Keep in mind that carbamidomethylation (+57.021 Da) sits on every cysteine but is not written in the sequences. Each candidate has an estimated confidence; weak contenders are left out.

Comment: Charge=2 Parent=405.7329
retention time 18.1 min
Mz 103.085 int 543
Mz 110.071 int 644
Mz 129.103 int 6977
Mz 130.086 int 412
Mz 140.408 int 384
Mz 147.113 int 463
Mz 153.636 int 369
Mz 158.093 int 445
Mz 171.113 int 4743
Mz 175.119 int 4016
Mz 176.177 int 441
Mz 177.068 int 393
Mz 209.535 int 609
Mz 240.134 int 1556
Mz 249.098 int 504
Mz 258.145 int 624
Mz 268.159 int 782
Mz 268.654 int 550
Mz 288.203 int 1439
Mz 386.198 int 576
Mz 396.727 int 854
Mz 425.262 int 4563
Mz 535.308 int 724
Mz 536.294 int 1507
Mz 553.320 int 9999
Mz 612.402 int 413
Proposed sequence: (+42.01)-KSGAHLR, 0.85
Modified residues: acetylation on the N-terminus | Elemental formula: C34H59N13O10 | Mass error: +0.6 ppm | Explained intensity: 71% | Backbone bonds with an ion: 5 of 6 | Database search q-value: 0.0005 | Organism: Homo sapiens
What each peak is: 110.071: immonium H | 158.093: y1-NH3 | 171.113: b1 | 175.119: y1 | 240.134: b2-H2O | 258.145: b2 | 268.654: y5-NH3^2+ | 288.203: y2 | 386.198: b4 | 396.727: precursor-H2O^2+ | 425.262: y3 | 536.294: y5-NH3 | 553.320: y5

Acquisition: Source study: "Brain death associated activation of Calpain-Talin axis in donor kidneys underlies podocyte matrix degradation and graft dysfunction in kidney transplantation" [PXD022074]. Species sampled: Homo sapiens. Sample conditions: run type: fraction series; material: kidney cortex biopsy, pooled; fraction: gel slice 10. Cleaved with trypsin. These spectra were measured on Q Exactive HF.